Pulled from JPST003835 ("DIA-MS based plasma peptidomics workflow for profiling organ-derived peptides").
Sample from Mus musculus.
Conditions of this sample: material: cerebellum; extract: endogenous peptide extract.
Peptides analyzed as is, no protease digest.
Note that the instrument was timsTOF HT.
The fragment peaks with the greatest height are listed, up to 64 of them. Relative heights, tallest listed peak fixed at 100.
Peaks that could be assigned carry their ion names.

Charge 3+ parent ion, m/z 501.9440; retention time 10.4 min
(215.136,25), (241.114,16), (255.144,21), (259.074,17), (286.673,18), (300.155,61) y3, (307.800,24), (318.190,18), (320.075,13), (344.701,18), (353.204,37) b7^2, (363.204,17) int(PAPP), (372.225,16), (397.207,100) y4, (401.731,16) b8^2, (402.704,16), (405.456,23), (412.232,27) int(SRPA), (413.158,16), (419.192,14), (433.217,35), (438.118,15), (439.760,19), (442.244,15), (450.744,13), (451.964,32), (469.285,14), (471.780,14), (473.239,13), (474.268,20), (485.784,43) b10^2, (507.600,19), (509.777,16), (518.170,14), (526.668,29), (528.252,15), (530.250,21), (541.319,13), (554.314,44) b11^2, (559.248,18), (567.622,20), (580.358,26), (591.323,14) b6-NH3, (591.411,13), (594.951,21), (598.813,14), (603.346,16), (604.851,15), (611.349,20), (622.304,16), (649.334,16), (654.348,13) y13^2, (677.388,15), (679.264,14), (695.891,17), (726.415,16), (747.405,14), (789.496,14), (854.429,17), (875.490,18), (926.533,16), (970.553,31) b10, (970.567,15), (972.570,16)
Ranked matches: {"PVSRPAPPPAHPPPS": "90%"}
Monoisotopic mass: 1502.7994 Da
Precursor mass error: +7.2 ppm
Bonds covered: 6 of 14
Organism: Mus musculus
Order taken from the database: P1-V2, S3-P7, P9-A10, P13-S15